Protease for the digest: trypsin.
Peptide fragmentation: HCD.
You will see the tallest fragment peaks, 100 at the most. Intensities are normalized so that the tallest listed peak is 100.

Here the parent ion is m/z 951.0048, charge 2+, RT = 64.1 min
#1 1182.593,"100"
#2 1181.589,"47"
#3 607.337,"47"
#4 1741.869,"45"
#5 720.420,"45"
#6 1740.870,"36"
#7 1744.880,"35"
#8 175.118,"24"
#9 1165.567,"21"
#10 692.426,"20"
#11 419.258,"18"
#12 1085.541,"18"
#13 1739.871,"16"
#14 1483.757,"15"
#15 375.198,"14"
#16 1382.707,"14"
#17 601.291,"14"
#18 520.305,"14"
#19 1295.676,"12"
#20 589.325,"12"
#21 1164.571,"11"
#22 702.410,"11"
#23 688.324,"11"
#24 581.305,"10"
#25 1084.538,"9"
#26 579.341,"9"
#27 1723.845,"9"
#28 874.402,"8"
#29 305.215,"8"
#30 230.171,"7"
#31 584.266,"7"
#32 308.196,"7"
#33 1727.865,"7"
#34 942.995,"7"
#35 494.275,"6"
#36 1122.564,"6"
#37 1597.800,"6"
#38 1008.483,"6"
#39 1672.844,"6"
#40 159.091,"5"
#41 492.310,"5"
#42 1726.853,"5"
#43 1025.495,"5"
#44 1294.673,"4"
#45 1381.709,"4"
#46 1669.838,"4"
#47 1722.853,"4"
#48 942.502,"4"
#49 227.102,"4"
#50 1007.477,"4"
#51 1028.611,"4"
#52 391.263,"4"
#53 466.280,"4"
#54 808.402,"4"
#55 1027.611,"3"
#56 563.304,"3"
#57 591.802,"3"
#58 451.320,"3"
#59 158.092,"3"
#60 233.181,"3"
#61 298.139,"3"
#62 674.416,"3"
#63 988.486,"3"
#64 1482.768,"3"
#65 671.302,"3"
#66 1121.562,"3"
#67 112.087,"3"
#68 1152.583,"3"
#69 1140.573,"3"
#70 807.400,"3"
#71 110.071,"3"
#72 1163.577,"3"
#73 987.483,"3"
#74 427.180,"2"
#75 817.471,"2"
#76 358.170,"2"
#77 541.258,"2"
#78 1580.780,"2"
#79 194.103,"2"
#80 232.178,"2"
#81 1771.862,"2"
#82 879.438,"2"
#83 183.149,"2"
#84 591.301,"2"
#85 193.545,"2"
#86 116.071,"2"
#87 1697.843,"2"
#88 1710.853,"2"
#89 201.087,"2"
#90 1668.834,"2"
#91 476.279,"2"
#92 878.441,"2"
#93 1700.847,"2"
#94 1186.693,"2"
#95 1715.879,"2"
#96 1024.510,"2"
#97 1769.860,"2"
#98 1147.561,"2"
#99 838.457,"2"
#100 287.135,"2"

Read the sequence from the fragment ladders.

At charge 2+, a precursor m/z of 951.0048 gives a neutral mass of 1899.995 Da.

y fragments, read from the C-terminus, starting with one water and one proton (19.018):
y1 175.118: +156.100 = R
y3 375.198: +200.080 = a gap (could be A + E, in either order)
y5 601.291: +226.093 = a gap (could be E + P, in either order)
y6 688.324: +87.033 = S
y7 874.402: +186.078 = W
y8 987.483: +113.081 = L/I
y9 1084.538: +97.055 = P
y10 1181.589: +97.051 = P
y11 1294.673: +113.084 = L/I
y12 1381.709: +87.036 = S
y13 1482.768: +101.059 = T
Last y ion to whole peptide (MH+): 418.23 = N with the terminal +304.21

With a proton (1.007) as the starting point, the b ladder from the N-terminus reads:
b1 419.258: +418.251 = N with the terminal +304.21
b2 520.305: +101.047 = T
b3 607.337: +87.032 = S
b4 720.420: +113.083 = L/I
b5 817.471: +97.051 = P
b7 1027.611: +210.140 = a gap (could be L/I + P, in either order)

So far the sequence reads (tmtpro)-NTSLPPLWS{226.093}{200.080}R, with masses in place of the unread parts. L stands for leucine or isoleucine, which have the same mass.

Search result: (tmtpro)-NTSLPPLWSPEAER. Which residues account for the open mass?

PE weighs 226.095, for the gap of 226.093.
AE weighs 200.080, for the gap of 200.080.
Total: 1900.002 Da calculated, 1899.995 Da from the precursor.

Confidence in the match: 99%
Ions assigned: 112.087: imm. R-NH3; 158.092: y(1)-NH3; 159.091: imm. W; 175.118: y(1); 287.135: y(2)-NH3; 298.139: internal-PEA; 305.215: whole tag; 308.196: internal-LPP; 358.170: y(3)-NH3; 375.198: y(3); 391.263: a(1); 419.258: b(1); 427.180: internal-PEAE; 492.310: a(2); 494.275: internal-PPLW; 520.305: b(2); 579.341: a(3); 581.305: internal-PPLWS; 584.266: y(5)-NH3; 589.325: b(3)-H2O; 591.301: y(10)++; 601.291: y(5); 607.337: b(3); 671.302: y(6)-NH3; 688.324: y(6); 692.426: a(4); 702.410: b(4)-H2O; 720.420: b(4); 817.471: b(5); 874.402: y(7); 942.502: precursor-NH3++; 987.483: y(8); 988.486: y(8) isotope; 1027.611: b(7); 1028.611: b(7) isotope; 1084.538: y(9); 1163.577: y(10)-H2O; 1164.571: y(10)-NH3; 1181.589: y(10); 1294.673: y(11); 1381.709: y(12); 1482.768: y(13)